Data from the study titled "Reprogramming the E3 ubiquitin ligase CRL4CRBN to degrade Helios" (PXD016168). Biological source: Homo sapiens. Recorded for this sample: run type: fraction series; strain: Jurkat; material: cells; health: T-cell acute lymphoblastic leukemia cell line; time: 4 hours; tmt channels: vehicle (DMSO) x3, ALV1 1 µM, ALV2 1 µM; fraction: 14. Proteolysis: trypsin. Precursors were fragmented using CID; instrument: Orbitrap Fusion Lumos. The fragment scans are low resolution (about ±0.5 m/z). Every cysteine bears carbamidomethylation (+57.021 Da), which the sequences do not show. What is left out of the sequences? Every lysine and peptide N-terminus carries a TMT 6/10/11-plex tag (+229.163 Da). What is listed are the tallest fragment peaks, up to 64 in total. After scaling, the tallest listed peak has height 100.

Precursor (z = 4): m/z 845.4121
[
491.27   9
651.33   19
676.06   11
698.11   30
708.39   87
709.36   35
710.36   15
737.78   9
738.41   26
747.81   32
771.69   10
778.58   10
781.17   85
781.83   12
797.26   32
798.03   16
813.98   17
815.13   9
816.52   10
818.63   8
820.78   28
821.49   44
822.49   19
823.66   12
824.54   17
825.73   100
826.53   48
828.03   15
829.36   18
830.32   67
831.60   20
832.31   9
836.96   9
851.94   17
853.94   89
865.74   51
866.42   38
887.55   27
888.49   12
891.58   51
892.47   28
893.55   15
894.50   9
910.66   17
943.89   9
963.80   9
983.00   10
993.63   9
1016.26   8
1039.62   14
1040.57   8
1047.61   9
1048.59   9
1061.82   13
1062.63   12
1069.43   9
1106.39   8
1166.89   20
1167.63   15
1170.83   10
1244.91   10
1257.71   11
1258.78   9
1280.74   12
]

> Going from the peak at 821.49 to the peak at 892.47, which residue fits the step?
Peak-to-peak difference 70.98; matches alanine (A), residue mass 71.04.

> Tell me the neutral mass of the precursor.
Mass (neutral) 3377.619 Da, computed as (m/z − 1.00728) × 4.

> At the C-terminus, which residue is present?
It is arginine (R).

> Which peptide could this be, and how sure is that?
- QLEGTECPLHVVHPPTGEEFALGCGVCR | 99%

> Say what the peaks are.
{"491.27": "y4", "651.33": "y5", "698.11": "b10^2+", "708.39": "y6", "709.36": "y6 iso1", "781.17": "b19^3+", "797.26": "b12^2+", "821.49": "y7", "822.49": "y7 iso1", "825.73": "y15^2+", "865.74": "b13^2+", "887.55": "b6", "888.49": "b6 iso1", "891.58": "b22^3+", "892.47": "y8", "893.55": "y8 iso1", "1039.62": "y9", "1040.57": "y9 iso1", "1047.61": "b7", "1061.82": "y19^2+", "1106.39": "b18^2+", "1166.89": "y21^2+", "1170.83": "b19^2+", "1257.71": "b9", "1258.78": "b9 iso1"}

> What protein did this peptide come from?
E3 ubiquitin-protein ligase MYCBP2 (MYCBP2, O75592), residues 4646 to 4673.

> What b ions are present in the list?
b6, b7, b9, b10, b12, b13, b18, b19 and b22.

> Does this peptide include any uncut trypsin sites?
The peptide contains none.

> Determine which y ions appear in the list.
y4, y5, y6, y7, y8, y9, y15, y19 and y21.